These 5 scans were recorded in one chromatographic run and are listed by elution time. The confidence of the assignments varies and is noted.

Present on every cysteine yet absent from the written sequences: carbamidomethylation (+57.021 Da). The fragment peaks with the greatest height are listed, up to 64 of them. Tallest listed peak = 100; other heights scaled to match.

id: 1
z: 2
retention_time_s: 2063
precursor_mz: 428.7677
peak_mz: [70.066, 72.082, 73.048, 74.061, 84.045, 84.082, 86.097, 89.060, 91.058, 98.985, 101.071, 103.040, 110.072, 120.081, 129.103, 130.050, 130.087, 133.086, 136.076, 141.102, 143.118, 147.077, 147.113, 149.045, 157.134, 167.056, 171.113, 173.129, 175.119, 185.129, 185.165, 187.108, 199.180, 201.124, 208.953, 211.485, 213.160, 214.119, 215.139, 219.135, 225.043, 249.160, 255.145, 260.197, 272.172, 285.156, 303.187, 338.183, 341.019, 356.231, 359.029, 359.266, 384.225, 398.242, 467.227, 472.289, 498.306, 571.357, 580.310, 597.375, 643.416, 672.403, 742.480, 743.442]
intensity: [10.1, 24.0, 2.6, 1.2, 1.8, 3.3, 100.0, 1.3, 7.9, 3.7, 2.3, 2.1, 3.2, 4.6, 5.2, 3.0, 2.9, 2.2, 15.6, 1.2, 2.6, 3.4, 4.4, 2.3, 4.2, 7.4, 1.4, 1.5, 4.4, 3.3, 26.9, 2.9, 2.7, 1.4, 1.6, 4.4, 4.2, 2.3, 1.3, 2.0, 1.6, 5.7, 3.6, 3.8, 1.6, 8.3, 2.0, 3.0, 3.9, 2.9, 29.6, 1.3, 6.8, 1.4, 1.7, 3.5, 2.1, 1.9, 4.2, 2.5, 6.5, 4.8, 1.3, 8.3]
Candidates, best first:
- LK(fo)NVNIK | very weak, 35%
- (fo)-LKNVNIK | very weak, 10%
Ions assigned (first sequence): 72.08 (imm. V), 84.08 (imm. K-NH3), 86.10 (imm. L/I), 129.10 (y1-H2O+), 130.09 (y1-NH3+), 147.11 (y1+), 260.20 (y2+), 356.23 (a3+), 384.23 (b3+), 580.31 (b5-NH3+), 743.44 (y6+)

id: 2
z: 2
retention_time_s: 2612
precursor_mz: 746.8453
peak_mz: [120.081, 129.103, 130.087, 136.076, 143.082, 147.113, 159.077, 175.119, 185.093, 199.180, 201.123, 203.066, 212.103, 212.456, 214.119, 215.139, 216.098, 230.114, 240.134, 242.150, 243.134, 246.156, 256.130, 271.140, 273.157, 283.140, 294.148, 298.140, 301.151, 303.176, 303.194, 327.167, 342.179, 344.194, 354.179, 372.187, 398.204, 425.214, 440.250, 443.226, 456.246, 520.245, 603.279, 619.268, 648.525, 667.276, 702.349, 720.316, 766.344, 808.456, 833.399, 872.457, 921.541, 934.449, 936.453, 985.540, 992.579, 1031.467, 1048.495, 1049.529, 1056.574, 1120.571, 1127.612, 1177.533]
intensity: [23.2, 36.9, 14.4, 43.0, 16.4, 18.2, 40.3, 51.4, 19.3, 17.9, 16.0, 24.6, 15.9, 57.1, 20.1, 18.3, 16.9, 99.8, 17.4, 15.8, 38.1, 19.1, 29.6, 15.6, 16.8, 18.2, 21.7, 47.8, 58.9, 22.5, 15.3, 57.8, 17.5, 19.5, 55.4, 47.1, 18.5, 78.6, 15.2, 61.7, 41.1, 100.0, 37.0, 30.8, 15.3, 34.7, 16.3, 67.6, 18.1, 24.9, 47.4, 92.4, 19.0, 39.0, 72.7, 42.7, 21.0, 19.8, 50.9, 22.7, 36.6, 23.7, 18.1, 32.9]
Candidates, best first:
- DSLENTLTES(fo)EAR | strong, 85%
Elemental formula: C59H97N17O28; Monoisotopic mass: 1491.6689 Da; Precursor error: +4.8 ppm; Intensity explained: 20%; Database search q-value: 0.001; Order taken from the database: D1-S2, E9-E11
Ions assigned: 175.12 (y1+), 203.07 (b2+), 246.16 (y2+), 298.14 (b3-H2O+), 619.27 (y5+), 720.32 (y6+), 833.40 (y7+), 934.45 (y8+), 1031.47 (y9-NH3+), 1048.50 (y9+), 1177.53 (y10+)

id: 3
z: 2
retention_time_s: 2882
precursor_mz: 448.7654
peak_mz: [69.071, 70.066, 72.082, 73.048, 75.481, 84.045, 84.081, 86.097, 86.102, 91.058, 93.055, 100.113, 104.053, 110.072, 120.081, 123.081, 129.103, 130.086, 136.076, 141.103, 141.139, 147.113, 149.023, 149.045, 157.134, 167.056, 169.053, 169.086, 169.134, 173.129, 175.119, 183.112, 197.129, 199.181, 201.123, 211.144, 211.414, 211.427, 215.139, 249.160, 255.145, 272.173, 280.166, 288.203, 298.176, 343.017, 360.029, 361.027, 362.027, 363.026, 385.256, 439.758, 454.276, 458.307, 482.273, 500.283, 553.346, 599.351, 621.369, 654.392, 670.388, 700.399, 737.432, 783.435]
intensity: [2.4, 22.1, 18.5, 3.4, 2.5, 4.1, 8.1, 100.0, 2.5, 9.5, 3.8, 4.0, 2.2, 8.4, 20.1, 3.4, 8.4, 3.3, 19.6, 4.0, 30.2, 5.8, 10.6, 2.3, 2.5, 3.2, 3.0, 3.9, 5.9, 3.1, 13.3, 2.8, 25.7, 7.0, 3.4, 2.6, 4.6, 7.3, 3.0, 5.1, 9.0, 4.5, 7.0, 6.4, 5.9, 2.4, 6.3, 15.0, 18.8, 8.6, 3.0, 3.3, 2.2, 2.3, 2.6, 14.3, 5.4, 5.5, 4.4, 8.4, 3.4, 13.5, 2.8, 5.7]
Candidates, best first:
- LSPVIS(fo)PR | strong, 85%
Elemental formula: C40H69N11O12; Monoisotopic mass: 895.5127 Da; Precursor error: +3.9 ppm; Intensity explained: 40%; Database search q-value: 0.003; Order taken from the database: I5-S6
Ions assigned: 70.07 (imm. P), 72.08 (imm. V), 86.10 (imm. L/I), 173.13 (a2+), 175.12 (y1+), 183.11 (b2-H2O+), 201.12 (b2+), 255.15 (y2-NH3+), 272.17 (y2+), 280.17 (b3-H2O+), 298.18 (b3+), 439.76 (parent-H2O++), 482.27 (y4-H2O+), 500.28 (y4+), 599.35 (y5+), 783.44 (y7+)

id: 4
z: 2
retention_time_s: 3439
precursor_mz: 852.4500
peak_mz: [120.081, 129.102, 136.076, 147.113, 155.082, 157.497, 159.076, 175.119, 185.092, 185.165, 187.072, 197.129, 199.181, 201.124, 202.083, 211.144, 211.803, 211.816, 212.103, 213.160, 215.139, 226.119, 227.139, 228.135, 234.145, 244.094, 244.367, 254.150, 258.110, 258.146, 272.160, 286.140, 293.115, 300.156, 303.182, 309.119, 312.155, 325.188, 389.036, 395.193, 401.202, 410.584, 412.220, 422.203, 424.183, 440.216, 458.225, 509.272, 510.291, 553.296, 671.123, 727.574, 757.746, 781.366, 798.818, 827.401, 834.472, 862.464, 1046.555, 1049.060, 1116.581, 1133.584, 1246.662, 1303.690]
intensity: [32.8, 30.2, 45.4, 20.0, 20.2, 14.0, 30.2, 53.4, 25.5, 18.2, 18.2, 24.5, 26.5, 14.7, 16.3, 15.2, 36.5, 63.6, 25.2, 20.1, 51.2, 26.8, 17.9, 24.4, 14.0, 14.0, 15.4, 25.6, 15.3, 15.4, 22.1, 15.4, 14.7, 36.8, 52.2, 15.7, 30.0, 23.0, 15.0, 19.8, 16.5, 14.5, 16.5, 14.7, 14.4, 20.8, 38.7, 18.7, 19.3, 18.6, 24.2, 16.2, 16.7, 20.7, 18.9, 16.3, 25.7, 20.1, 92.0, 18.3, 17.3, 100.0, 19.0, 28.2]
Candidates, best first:
- ADLTGISPS(fo)PNLYLSK | strong, 85%
Elemental formula: C76H122N18O26; Monoisotopic mass: 1702.8778 Da; Precursor error: +4.5 ppm; Intensity explained: 40%; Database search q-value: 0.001; Order taken from the database: A1-D2, P8-S9, P10-L12, Y13-L14
Ions assigned: 129.10 (y1-H2O+), 136.08 (imm. Y), 147.11 (y1+), 159.08 (a2+), 187.07 (b2+), 234.15 (y2+), 258.15 (internal-GIS), 272.16 (a3+), 300.16 (b3+), 325.19 (internal-PNL), 401.20 (b4+), 424.18 (internal-PS(fo)PN), 440.22 (b5-H2O+), 458.23 (b5+), 510.29 (y4+), 553.30 (b6-H2O+), 834.47 (y7+), 1046.56 (y9+), 1133.58 (y10+), 1246.66 (y11+), 1303.69 (y12+)

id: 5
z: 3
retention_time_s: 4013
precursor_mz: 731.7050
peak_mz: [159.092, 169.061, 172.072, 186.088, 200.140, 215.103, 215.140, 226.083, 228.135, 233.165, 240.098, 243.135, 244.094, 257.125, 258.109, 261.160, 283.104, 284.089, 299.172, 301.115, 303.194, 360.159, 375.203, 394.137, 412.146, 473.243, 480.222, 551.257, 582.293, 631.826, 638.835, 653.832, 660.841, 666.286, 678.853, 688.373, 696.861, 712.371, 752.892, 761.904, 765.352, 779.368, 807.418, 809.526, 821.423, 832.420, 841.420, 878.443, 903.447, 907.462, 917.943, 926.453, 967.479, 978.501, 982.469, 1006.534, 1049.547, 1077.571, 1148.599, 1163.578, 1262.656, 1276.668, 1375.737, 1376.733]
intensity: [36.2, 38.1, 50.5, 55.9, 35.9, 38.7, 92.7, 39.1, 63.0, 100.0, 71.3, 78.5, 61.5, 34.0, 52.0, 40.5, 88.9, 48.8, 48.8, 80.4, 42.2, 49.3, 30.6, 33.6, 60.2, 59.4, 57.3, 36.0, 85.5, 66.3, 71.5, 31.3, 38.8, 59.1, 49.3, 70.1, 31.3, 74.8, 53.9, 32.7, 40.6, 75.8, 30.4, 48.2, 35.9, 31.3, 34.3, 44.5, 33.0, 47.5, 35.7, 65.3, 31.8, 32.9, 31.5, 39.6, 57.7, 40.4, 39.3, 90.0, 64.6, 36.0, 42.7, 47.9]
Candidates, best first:
- MRDFKVTGLTEGLEYEFR as its M+2 isotope | weak, 50%
Ions assigned: 821.42 (y14++), 878.44 (b7+), 926.45 (b16-H2O++)

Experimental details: Digestion protease: trypsin. Note that the data were acquired on Q Exactive HF with HCD fragmentation.